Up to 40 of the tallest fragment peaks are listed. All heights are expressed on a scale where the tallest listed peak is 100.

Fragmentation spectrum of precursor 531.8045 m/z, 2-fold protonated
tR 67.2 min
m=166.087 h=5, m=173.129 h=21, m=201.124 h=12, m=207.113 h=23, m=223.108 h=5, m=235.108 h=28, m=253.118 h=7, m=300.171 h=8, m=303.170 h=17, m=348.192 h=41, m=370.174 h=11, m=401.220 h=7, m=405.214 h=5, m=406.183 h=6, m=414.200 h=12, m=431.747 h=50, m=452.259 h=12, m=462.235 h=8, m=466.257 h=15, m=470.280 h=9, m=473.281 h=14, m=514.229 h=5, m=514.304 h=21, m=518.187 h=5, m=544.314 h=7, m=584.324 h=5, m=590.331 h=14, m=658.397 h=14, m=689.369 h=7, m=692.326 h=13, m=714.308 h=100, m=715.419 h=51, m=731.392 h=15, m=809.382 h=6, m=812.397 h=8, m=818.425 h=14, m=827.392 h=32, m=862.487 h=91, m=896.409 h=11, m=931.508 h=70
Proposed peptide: SLFGGKPMII [0.99]
Formula: C50H83N11O12S
Share of listed intensity explained: 53%
Bond coverage: 7 of 9
Observed mass: 1061.594 Da
Residues the ladder does not order: S1-L2, P7-M8
Marked peaks: 473.281 is y4 | 658.397 is y6 | 715.419 is y7 | 862.487 is y8 | 431.747 is y8²⁺ | 201.124 is b2 | 348.192 is b3 | 405.214 is b4 | 462.235 is b5 | 590.331 is b6 | 818.425 is b8 | 931.508 is b9 | 466.257 is b9²⁺ | 173.129 is a2 | 470.280 is int. KPMI

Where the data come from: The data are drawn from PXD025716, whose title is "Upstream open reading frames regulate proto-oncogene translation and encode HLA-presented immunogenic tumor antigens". Material from Homo sapiens was analysed. The workflow contained no protease digestion step. The experiment used CID for fragmentation.